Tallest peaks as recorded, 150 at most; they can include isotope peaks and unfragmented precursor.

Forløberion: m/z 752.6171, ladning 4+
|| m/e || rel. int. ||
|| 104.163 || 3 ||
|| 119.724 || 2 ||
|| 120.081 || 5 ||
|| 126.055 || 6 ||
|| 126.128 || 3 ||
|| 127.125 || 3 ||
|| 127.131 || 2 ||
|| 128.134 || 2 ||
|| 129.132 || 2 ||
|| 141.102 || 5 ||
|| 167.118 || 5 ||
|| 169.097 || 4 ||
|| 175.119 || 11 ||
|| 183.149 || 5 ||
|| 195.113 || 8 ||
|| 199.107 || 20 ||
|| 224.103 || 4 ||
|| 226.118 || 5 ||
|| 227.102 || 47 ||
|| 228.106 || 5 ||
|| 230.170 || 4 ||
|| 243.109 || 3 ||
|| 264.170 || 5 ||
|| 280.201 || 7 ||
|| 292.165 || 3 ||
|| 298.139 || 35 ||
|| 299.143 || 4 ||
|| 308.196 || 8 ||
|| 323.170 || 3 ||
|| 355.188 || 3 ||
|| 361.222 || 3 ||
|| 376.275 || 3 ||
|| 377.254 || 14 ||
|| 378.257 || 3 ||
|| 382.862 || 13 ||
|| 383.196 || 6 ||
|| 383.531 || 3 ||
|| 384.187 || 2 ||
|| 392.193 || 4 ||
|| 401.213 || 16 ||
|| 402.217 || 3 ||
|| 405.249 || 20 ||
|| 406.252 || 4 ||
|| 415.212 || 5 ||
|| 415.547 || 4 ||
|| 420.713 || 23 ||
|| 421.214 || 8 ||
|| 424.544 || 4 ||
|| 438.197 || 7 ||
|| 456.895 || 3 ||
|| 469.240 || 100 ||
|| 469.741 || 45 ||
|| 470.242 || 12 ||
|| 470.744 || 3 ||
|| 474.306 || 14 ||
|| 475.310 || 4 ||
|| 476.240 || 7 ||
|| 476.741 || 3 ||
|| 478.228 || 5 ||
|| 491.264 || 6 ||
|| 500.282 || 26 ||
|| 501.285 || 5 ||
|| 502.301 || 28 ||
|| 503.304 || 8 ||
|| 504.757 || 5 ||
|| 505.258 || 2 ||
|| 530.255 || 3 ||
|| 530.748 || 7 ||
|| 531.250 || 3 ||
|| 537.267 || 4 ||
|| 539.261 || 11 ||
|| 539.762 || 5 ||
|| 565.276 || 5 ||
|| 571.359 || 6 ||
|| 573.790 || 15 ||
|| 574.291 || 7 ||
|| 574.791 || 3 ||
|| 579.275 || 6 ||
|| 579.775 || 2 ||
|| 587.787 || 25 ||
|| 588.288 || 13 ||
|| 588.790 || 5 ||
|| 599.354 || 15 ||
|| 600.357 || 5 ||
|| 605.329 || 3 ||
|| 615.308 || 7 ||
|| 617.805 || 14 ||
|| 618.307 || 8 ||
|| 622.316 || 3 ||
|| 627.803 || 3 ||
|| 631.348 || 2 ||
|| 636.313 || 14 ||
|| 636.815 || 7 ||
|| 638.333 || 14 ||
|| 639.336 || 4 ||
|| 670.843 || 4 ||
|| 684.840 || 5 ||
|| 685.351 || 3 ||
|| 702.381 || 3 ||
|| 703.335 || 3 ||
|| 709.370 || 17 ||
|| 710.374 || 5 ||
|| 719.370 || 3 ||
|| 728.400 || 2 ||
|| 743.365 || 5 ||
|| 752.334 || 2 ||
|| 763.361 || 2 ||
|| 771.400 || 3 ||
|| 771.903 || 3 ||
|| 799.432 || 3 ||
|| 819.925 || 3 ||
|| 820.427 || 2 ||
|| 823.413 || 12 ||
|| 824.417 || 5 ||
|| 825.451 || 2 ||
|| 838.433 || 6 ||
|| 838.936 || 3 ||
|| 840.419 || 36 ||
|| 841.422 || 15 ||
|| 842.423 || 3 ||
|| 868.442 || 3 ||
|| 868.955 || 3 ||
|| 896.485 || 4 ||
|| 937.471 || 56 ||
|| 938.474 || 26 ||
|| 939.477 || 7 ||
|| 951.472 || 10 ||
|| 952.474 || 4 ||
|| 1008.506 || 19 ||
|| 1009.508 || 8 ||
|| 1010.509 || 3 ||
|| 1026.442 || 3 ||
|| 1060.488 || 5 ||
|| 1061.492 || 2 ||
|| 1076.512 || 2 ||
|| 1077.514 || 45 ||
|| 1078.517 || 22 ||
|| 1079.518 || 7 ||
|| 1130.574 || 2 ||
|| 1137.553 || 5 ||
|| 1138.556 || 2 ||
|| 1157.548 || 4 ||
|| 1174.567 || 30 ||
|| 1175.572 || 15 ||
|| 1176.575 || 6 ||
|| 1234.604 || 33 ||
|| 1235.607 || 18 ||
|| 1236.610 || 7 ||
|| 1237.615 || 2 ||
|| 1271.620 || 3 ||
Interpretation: [TMT6plex]-SSSFANQGS[Phospho]PPPPPIPEAPPQDVPER [secure]
Mass error: +2.2 ppm | Matched intensity: 72% | Cleavages seen: 17 of 25 | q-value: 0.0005 | Source protein: Protein transport protein sec16 (sec16a, A0A8M3B225) | Species: Danio rerio | Neutral mass: 3006.439 Da | Order not shown by the fragments: S1-S3, G8-P11, P13-I15, P24-E25
Assignments:
ion	m/z
imm. F	120.08
reporter ion	126.13
reporter ion	127.13
reporter ion	127.13
reporter ion	128.13
reporter ion	129.13
int. AP-CO	141.10
int. PP-CO	167.12
int. AP	169.10
y1	175.12
int. PP	195.11
int. PE-CO	199.11
int. PQ	226.12
int. PE	227.10
int. PE isotope	228.11
tag ion	230.17
int. NQ	243.11
int. PPP	292.17
int. PEA	298.14
int. PEA isotope	299.14
int. PPI	308.20
int. PPQ	323.17
y3-NH3	384.19
y3	401.21
y3 isotope	402.22
int. PPPI	405.25
int. PPPI isotope	406.25
y7++	420.71
y7++ isotope	421.21
int. PPQD	438.20
y8++	469.24
y8++ isotope	469.74
y8++ 2nd isotope	470.24
y8++ 3rd isotope	470.74
b3	491.26
y4	500.28
y4 isotope	501.29
int. PPPPI	502.30
int. PPPPI isotope	503.30
y9++	504.76
y9++ isotope	505.26
int. PPQDV	537.27
int. PPPPPI	599.35
int. PPPPPI isotope	600.36
int. PPIPEA	605.33
y5	615.31
y11++	617.81
y11++ isotope	618.31
int. PPPIPE	631.35
b4	638.33
b4 isotope	639.34
b5	709.37
b5 isotope	710.37
y6	743.37
y14++	771.40
y14++ isotope	771.90
y15++	819.93
y15++ isotope	820.43
b6	823.41
b6 isotope	824.42
y7	840.42
y7 isotope	841.42
y7 2nd isotope	842.42
y8	937.47
y8 isotope	938.47
y8 2nd isotope	939.48
b7	951.47
b7 isotope	952.47
b9-H3PO4	1077.51
b9-H3PO4 isotope	1078.52
b9-H3PO4 2nd isotope	1079.52
y10	1137.55
y10 isotope	1138.56
b10-H3PO4	1174.57
b10-H3PO4 isotope	1175.57
b10-H3PO4 2nd isotope	1176.58
y11	1234.60
y11 isotope	1235.61
y11 2nd isotope	1236.61
y11 3rd isotope	1237.62
b11-H3PO4	1271.62

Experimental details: Species: Danio rerio. Experimental condition: material: liver; extract: IMAC phosphopeptide enrichment; tmt mix: wild type and elovl6 knockout livers. The peptides result from digestion with trypsin. Instrument: Q Exactive Plus, HCD.